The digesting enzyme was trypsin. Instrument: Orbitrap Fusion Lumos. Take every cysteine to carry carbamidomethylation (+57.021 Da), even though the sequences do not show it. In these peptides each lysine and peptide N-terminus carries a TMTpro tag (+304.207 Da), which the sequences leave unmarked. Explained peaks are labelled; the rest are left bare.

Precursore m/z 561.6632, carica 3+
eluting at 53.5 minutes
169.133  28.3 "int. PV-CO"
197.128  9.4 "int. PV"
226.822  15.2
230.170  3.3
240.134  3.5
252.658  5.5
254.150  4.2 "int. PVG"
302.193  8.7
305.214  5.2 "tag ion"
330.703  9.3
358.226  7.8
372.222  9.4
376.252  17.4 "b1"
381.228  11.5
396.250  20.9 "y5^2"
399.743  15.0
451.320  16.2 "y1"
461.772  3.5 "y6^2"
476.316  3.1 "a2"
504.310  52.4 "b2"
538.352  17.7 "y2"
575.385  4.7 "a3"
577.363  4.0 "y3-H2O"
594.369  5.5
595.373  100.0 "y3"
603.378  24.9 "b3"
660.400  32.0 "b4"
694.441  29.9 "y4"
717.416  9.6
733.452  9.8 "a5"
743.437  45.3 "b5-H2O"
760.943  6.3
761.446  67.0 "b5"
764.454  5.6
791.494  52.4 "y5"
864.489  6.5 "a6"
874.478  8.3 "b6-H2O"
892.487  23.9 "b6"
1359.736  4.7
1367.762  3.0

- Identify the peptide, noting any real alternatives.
  * AQVGTMPVGSK 99%

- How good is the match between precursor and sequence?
  m/z (calc) = 561.6634; error = -0.3 ppm.

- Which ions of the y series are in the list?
  y1, y2, y3, y4, y5 and y6.